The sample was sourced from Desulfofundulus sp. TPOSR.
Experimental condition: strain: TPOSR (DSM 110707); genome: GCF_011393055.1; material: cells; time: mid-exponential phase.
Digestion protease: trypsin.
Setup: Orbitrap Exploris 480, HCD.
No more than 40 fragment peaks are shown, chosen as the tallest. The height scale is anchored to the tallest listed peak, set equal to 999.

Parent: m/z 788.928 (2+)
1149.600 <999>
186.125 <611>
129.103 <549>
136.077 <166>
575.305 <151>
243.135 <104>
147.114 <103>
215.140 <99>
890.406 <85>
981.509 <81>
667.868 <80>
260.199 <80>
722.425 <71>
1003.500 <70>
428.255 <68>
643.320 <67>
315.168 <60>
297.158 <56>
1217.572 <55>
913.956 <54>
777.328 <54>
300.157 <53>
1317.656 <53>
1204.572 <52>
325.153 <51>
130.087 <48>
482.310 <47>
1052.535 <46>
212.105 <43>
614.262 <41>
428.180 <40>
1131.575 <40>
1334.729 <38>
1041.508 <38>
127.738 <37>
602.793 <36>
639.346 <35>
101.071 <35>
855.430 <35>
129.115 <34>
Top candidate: LEGKPAGSDWYLLK 0.99
Modified residues: none
Elemental formula: C74H113N17O21
Monoisotopic mass: 1575.8297 Da
Explained intensity: 86%
Cleavages seen: 10 of 13
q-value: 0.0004
Protein: Aldehyde:ferredoxin oxidoreductase (SAMN02745219_01163, A0A1M6EA57)
Location: 107-120
Observed mass: 1575.841 Da
Cleavage: one end was not made by the enzyme
Stretches of unproven order: L1-E2, G7-D9
Interpreted peaks:
mz,ion
129.10,y1-H2O
130.09,y1-NH3
136.08,imm. Y
147.11,y1
186.13,int GK
215.14,a2
243.14,b2
260.20,y2
297.16,int EGK-H2O
300.16,b3
315.17,int EGK
428.18,int PAGSD
428.26,b4
575.31,y10²⁺
602.79,b11²⁺
614.26,int PAGSDW
639.35,y11²⁺
667.87,y12²⁺
722.43,y5
855.43,b9
981.51,y8
1041.51,b10
1052.54,y9
1131.58,y10-H2O
1149.60,y10
1204.57,b11
1317.66,b12
1334.73,y12